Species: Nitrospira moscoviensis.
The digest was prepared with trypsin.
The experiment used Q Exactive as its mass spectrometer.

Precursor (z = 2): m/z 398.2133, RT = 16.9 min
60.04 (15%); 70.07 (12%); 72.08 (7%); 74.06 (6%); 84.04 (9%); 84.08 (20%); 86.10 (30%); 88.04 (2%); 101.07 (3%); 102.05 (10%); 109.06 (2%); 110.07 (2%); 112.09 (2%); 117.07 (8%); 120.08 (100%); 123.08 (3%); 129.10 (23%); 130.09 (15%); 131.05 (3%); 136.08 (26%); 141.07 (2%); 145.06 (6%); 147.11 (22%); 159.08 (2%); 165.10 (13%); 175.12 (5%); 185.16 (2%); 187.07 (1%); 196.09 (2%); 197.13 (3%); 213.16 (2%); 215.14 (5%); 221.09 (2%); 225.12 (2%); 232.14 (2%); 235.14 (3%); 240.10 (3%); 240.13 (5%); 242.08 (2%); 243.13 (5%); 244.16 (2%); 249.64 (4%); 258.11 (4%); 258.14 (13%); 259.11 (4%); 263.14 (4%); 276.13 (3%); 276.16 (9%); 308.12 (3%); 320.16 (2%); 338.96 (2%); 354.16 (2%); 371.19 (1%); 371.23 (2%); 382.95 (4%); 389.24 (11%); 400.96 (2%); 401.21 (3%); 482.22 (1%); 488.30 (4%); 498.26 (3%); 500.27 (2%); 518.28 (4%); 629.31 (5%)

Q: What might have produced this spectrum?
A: SGYVIEK (99%)

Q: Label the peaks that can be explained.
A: {"immonium L/I": 86.10, "immonium Y": 136.08, "y1-H2O": 129.10, "y1": 147.11, "immonium K-NH3": 84.08, "a1": 60.04, "y1-NH3": 130.09, "y2-H2O": 258.14, "y3": 389.24, "immonium E": 102.05, "y2": 276.16, "immonium E-H2O": 84.04, "a2": 117.07, "immonium V": 72.08, "b2": 145.06, "y4": 488.30, "b3": 308.12, "int GYV": 320.16}

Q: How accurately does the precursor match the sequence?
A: m/z calculated: 398.2160. Resulting error: -6.7 ppm.

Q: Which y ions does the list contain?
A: y1, y2, y3 and y4.

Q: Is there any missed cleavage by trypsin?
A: No missed sites.